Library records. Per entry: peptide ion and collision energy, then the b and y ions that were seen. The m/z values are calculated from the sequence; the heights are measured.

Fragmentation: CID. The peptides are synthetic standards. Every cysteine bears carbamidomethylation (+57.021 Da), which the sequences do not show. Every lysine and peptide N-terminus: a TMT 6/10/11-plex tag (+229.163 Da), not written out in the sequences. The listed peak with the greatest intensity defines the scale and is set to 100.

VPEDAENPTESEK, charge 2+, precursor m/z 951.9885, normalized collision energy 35
329.239 24 b1
376.276 9 y1
505.318 4 y2
555.334 6 b3
592.350 24 y3
670.361 51 b4
721.393 5 y4
741.398 5 b5
787.873 16 y12++
822.441 4 y5
870.441 13 b6
919.493 58 y6
984.484 18 b7
1033.536 27 y7
1081.536 1 b8
1162.579 8 y8
1182.584 2 b9
1233.616 69 y9
1311.627 11 b10
1348.643 11 y10
1398.659 2 b11
1477.686 2 y11
1527.701 6 b12
1574.738 100 y12

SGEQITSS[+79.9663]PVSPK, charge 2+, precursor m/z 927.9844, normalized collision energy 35
317.202 2 b1
374.224 1 b2
376.276 25 y1
473.328 74 y2
503.266 9 b3
505.760 3 y7++
556.284 1 y8++
560.361 30 y3
631.325 14 b4
659.429 4 y4
741.376 3 y11++
744.409 22 b5
756.482 100 y5
769.887 3 y12++
845.457 22 b6
932.489 4 b7
1010.512 3 y7
1111.560 7 y8
1224.644 4 y9
1295.608 17 b10
1382.640 6 b11
1479.693 3 b12
1481.745 1 y11

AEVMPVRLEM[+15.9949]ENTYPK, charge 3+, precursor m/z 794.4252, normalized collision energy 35
430.250 25 b2
473.328 100 y2
627.858 25 b9++
765.896 50 b11++
851.482 25 y5
873.442 25 b13++
954.974 50 b14++
976.513 25 y14++

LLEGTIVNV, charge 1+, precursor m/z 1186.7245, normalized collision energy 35
343.254 7 b1
456.338 22 b2
585.381 48 b3
642.402 15 b4
743.450 74 b5
856.534 100 b6
955.603 85 b7
1069.646 19 b8

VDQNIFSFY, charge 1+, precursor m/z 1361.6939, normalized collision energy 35
686.367 1 b4
799.451 50 b5
918.436 30 y7
946.520 75 b6
1033.463 2 y8
1033.552 75 b7
1180.620 100 b8

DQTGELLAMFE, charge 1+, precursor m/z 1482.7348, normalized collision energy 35
473.256 4 b2
574.303 5 b3
631.325 7 b4
760.367 45 b5
873.452 57 b6
986.536 81 b7
1057.573 100 b8
1188.613 66 b9
1335.682 41 b10

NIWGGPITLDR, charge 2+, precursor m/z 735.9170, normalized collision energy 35
290.146 3 y2
344.213 60 b1
386.222 3 y7++
403.230 4 y3
457.297 60 b2
504.278 9 y4
564.314 1 y10++
643.377 39 b3
700.398 28 b4
714.414 38 y6
757.419 38 b5
771.436 16 y7
828.457 64 y8
854.472 4 b6
967.556 28 b7
1014.537 100 y9
1068.604 12 b8
1127.621 34 y10
1181.688 8 b9
1296.715 70 b10

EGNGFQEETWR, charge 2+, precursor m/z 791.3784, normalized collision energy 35
359.213 44 b1
360.669 7 y5++
361.198 12 y2
416.234 13 b2
462.246 76 y3
530.277 35 b3
587.299 29 b4
591.289 89 y4
612.276 7 y10++
720.331 18 y5
734.367 52 b5
848.390 15 y6
862.426 63 b6
991.468 98 b7
995.458 13 y7
1052.480 37 y8
1120.511 100 b8
1166.522 13 y9
1221.558 53 b9
1223.544 83 y10
1407.638 29 b10

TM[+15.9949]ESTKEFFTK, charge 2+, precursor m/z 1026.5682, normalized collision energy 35
331.218 9 b1
376.276 42 y1
477.323 48 y2
478.253 8 b2
576.820 2 b6++
607.296 24 b3
624.392 60 y3
629.384 21 y6++
641.342 6 b7++
679.908 6 y7++
694.328 6 b4
714.876 13 b8++
723.424 84 y8++
771.460 100 y4
788.410 36 b9++
795.376 8 b5
838.934 25 b10++
861.463 18 y10++
900.503 42 y5
1152.633 16 b6
1257.761 35 y6
1281.676 48 b7
1358.808 21 y7
1428.745 30 b8
1445.840 70 y8
1574.883 20 y9
1575.813 43 b9
1676.861 16 b10
1721.918 7 y10

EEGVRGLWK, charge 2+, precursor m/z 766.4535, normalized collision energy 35
359.213 14 b1
376.276 20 y1
488.255 28 b2
494.319 3 y6++
522.829 100 y7++
545.277 7 b3
562.355 18 y2
578.819 17 b8++
587.351 99 y8++
644.345 8 b4
675.439 6 y3
732.461 43 y4
800.446 21 b5
857.468 2 b6
888.562 10 y5
970.552 17 b7
987.630 3 y6
1044.652 24 y7
1156.631 19 b8
1173.694 11 y8

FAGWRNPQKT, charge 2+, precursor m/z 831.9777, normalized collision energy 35
377.239 8 b1
448.276 7 b2
477.323 6 y2
481.264 1 b6++
486.793 1 y6++
505.297 6 b3
529.790 3 b7++
579.833 2 y7++
593.820 2 b8++
605.382 2 y3
608.343 3 y8++
643.862 4 y9++
691.377 6 b4
702.435 32 y4
772.449 100 b9++
816.478 14 y5
847.478 12 b5
961.521 19 b6
972.579 4 y6
1058.573 2 b7
1158.658 5 y7
1186.632 10 b8
1215.680 8 y8
1286.717 10 y9

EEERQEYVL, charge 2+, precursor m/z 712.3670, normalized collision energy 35
231.170 2 y2
359.213 9 b1
387.203 9 b4++
451.232 8 b5++
488.255 21 b2
515.754 35 b6++
597.285 47 b7++
617.298 16 b3
646.820 100 b8++
651.335 1 y5
773.399 6 b4
807.436 12 y6
901.458 1 b5
936.479 18 y7
1030.500 3 b6
1065.521 7 y8
1193.564 5 b7
1292.632 1 b8

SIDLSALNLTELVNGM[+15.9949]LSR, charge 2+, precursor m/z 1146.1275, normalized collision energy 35
545.313 100 b3
658.397 33 b4
745.429 33 b5
816.466 33 b6
905.487 17 y8
929.551 50 b7
1043.593 33 b8
1156.677 17 b9
1362.705 33 y12
1386.768 33 b11
1475.789 17 y13
1499.852 17 b12
1598.920 33 b13
1633.858 17 y15
1746.942 67 y16

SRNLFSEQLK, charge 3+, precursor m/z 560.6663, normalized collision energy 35
188.642 2 y1++
237.155 8 b2++
245.184 5 y2++
294.177 15 b3++
350.719 10 b4++
376.276 100 y1
424.253 20 b5++
467.769 25 b6++
473.303 5 b2
489.360 77 y2
490.784 25 y6++
532.290 77 b7++
587.346 8 b3
596.320 60 b8++
604.348 2 y8++
617.418 58 y3
652.862 45 b9++
682.398 5 y9++
700.430 2 b4
746.461 22 y4
833.493 22 y5
847.499 8 b5
934.531 2 b6
980.561 5 y6
1063.573 8 b7
1093.646 2 y7
1191.632 5 b8
1304.716 2 b9